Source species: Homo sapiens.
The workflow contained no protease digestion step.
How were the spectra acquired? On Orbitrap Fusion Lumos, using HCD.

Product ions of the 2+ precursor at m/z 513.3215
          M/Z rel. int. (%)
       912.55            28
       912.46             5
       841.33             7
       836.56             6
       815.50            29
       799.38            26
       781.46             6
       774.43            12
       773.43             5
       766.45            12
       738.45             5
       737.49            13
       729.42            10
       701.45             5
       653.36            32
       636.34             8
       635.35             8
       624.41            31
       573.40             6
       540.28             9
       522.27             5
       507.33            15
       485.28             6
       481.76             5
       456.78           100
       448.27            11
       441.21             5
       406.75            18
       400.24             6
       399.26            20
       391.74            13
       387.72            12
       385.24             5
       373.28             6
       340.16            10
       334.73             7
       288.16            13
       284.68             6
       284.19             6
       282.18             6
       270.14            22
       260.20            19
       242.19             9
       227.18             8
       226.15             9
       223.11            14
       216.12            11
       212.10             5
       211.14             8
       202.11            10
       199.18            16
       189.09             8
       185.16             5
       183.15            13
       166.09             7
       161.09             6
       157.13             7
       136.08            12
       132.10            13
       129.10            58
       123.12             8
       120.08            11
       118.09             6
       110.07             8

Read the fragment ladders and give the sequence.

At charge 2+, a precursor m/z of 513.3215 gives a neutral mass of 1024.628 Da.

Start at 19.018 (water plus a proton) and follow the y series from the C-terminus:
y1 132.10: +113.08 = L/I
y2 260.20: +128.10 = K
y3 373.28: +113.08 = L/I
y5 573.40: +200.12 = a gap (could be L/I + S, or T + V, in either order)
y6 701.45: +128.05 = Q
y7 815.50: +114.05 = N
y8 912.55: +97.05 = P
Step from the last y ion to MH+: 113.09 = L/I

In the b series, reading runs from the N-terminus and begins at a proton (1.007):
b2 211.14: +210.13 = a gap (could be L/I + P, in either order)
b ion 653.36: +442.22 = a gap, left open
b ion 766.45: +113.09 = L/I
MH+ less water exceeds the last b ion by 241.18, corresponding to a gap (could be K + L/I, in either order)

These steps get as far as LPNQ(200.12 Da)LKL, leaving the gaps open. Mass does not tell L from I, so L stands for either.

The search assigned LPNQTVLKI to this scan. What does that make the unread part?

200.12 Da is TV, whose residues add up to 200.116.
Its calculated mass is 1024.628 Da, and the precursor gives 1024.628.

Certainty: almost certain
Annotation:
132.10 → y1
183.15 → a2
211.14 → b2
242.19 → y2-H2O
260.20 → y2
340.16 → internal PNQ
373.28 → y3
441.21 → internal PNQT
448.27 → y8-NH3 2+
456.78 → y8 2+
540.28 → internal PNQTV
573.40 → y5
635.35 → b6-H2O
636.34 → b6-NH3
653.36 → b6
701.45 → y6
738.45 → a7
766.45 → b7
815.50 → y7
912.55 → y8
Looks chimeric with: TSVLPKPALV/2 at m/z 512.82, with y1 118.09, b2 189.09, b3 288.16, y4 399.26, y6 624.41, y7 737.49, y8 836.56